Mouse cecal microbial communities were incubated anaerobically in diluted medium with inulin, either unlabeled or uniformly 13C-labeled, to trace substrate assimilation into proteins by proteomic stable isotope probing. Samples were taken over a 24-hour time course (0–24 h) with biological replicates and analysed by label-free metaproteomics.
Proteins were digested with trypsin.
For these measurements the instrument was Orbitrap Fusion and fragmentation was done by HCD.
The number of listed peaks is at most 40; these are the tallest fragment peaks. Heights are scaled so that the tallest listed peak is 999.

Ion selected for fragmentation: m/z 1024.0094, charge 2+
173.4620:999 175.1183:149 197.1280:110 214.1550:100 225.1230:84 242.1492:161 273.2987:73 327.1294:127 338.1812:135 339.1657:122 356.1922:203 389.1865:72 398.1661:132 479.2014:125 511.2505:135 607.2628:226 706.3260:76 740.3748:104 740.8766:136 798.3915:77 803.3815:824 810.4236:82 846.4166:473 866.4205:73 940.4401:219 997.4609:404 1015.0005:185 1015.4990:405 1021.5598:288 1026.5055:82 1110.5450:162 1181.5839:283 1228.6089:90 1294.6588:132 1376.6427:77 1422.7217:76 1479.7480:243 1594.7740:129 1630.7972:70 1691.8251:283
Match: QLNPN(deam)GGAIALGHPVGASGC(cam)R (0.99)
PTMs: deamidation on N5 and carbamidomethylation on C20 | Formula: C85H139N29O28S | Explained intensity: 75% | Bond coverage: 15 of 20 | Measured neutral mass: 2046.004 Da
Labelled peaks: 175.1183 is y1, 197.1280 is internal PV, 214.1550 is a2, 225.1230 is b2-NH3, 242.1492 is b2, 327.1294 is internal NPN(deam), 338.1812 is b3-H2O, 339.1657 is b3-NH3, 356.1922 is b3, 398.1661 is internal PN(deam)GGA, 479.2014 is y4, 511.2505 is internal PN(deam)GGAI, 607.2628 is y6, 706.3260 is y7, 740.3748 is y16++, 740.8766 is b16-NH3++, 803.3815 is y8, 846.4166 is y18++, 940.4401 is y9, 997.4609 is y10, 1015.0005 is prec-H2O++, 1015.4990 is prec-NH3++, 1110.5450 is y11, 1181.5839 is y12, 1294.6588 is y13, 1422.7217 is y15, 1479.7480 is y16, 1594.7740 is y17, 1691.8251 is y18